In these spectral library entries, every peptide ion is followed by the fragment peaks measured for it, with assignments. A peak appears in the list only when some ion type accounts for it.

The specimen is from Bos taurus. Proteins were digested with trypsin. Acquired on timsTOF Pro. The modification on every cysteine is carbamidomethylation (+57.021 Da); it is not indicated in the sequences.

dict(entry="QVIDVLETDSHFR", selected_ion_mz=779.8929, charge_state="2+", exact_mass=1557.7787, msms=[(200.140,10,"a2"),(322.186,7,"y2"),(323.206,10,"b3-H2O"),(324.193,11,"b3-NH3"),(328.187,4,"int(VID)"),(341.216,5,"b3"),(438.233,14,"b4-H2O"),(439.219,25,"b4-NH3"),(456.238,15,"b4"),(529.253,4,"y4-NH3"),(537.299,23,"b5-H2O"),(538.277,9,"b5-NH3"),(546.278,17,"y4"),(644.273,4,"y5-NH3"),(650.390,6,"b6-H2O"),(744.333,5,"y6-H2O"),(762.352,35,"y6"),(891.392,41,"y7"),(986.466,4,"y8-H2O"),(1004.473,100,"y8"),(1103.542,12,"y9"),(1218.573,15,"y10"),(1331.662,19,"y11"),(1558.775,49,"p")])
Match probability: 0.99

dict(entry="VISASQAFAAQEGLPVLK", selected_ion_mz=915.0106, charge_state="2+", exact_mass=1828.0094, msms=[(287.132,8,"int(ASQ)"),(359.265,19,"y3"),(438.308,8,"y4-H2O"),(456.312,100,"y4"),(458.262,19,"b5"),(477.786,11,"y9++"),(626.421,27,"y6"),(639.339,10,"b7-H2O"),(640.333,13,"b7-NH3"),(657.351,30,"b7"),(755.465,10,"y7"),(883.519,13,"y8"),(905.995,13,"p-H2O++"),(954.560,34,"y9"),(1025.591,94,"y10"),(1172.657,34,"y11"),(1243.704,14,"y12"),(1458.793,15,"y14")])
Match probability: 0.99

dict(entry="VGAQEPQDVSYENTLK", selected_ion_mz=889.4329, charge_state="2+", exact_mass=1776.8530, msms=[(260.195,3,"y2"),(329.144,2,"int(AQE)"),(356.194,8,"b4"),(457.236,3,"a5"),(475.291,2,"y4"),(485.232,32,"b5"),(604.337,2,"y5"),(710.339,2,"b7"),(767.362,2,"y13-NH3++"),(775.869,6,"y13++"),(825.368,4,"b8"),(839.895,2,"y15++"),(854.421,20,"y7"),(924.439,11,"b9"),(953.487,1,"y8"),(1068.526,2,"y9"),(1174.542,1,"b11"),(1293.628,61,"y11"),(1422.677,2,"y12"),(1423.677,4,"y12 iso1"),(1777.849,100,"p")])
Match probability: 0.99

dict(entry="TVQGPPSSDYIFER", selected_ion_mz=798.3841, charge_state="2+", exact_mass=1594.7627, msms=[(283.137,2,"int(QGP)"),(304.159,2,"y2"),(311.173,2,"b3-H2O"),(329.178,10,"b3"),(386.201,11,"b4"),(392.180,2,"int(DYI)"),(451.229,6,"y3"),(483.255,2,"b5"),(564.310,6,"y4"),(596.783,4,"y10-H2O++"),(647.260,3,"int(PPSSDY)"),(727.370,9,"y5"),(754.368,2,"b8"),(789.859,3,"p-NH3++"),(842.399,3,"y6"),(929.433,15,"y7"),(1016.457,6,"y8"),(1017.464,7,"y8 iso1"),(1113.518,15,"y9"),(1210.564,100,"y10"),(1267.590,12,"y11"),(1377.636,42,"y12-H2O"),(1395.649,56,"y12"),(1595.760,39,"p")])
Match probability: 0.99